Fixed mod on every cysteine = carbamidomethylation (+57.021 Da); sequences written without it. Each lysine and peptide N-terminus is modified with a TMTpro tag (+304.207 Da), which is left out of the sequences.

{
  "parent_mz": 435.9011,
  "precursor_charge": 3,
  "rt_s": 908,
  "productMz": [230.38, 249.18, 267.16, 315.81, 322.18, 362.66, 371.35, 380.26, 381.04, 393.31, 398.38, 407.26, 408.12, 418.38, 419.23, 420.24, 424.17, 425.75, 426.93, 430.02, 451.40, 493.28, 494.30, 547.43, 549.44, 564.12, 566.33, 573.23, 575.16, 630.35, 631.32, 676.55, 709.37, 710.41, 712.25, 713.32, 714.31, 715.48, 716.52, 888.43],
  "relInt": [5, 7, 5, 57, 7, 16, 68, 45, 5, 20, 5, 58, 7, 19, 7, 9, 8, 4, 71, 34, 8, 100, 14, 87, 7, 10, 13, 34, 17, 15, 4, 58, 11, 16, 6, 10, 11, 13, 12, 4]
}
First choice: IEEHGNFR, 99%
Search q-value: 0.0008 | Neutral mass: 1304.681 Da
Matched peaks:
315.81,y5++
322.18,y2
371.35,y6-H2O++
380.26,y6++
398.38,b4-H2O++
407.26,b4++
418.38,b1
426.93,b5-H2O++
430.02,precursor-H2O+++
493.28,y4
494.30,y4 isotope
547.43,b2
566.33,b7++
630.35,y5
631.32,y5 isotope
676.55,b3
888.43,y7

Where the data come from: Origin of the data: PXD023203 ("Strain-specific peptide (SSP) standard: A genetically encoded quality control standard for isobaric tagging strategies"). Derived from Mus musculus. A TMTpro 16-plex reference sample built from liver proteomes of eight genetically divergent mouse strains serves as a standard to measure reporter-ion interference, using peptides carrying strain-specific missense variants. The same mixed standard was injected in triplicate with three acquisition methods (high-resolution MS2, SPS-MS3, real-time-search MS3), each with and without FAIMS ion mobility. The sample: material: liver; mixed channels: liver from 8 mouse strains (129S1/SvImJ, A/J, C57BL/6J, CAST/EiJ, NOD/ShiLtJ, NZO/HlLtJ, PWK/PhJ, WSB/EiJ). Digestion of the proteins employed trypsin. These are CID spectra acquired on Orbitrap Eclipse. MS2 resolution: low (0.5 m/z tolerance).